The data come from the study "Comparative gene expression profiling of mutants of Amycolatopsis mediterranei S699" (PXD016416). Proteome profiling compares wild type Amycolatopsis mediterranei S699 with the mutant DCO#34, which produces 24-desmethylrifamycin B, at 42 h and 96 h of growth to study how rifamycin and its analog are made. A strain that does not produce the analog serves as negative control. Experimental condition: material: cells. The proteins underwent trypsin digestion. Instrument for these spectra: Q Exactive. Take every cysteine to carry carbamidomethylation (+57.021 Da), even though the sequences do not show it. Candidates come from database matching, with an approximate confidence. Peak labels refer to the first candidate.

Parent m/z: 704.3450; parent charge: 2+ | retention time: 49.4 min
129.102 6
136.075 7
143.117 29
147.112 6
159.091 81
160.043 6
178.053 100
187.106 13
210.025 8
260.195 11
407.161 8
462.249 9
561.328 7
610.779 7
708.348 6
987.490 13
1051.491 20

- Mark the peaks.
  129.10 = y1-H2O | 143.12 = a2 | 147.11 = y1 | 159.09 = imm W | 187.11 = VS internal | 260.20 = y2 | 462.25 = y4 | 561.33 = y5 | 610.78 = y10-NH3^2+ | 708.35 = y6 | 987.49 = y9-CH4SO | 1051.49 = y9

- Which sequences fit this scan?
  GLWDEVM[Oxidation]VSDLK
Estimated confidence: firm

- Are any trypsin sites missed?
  None were missed.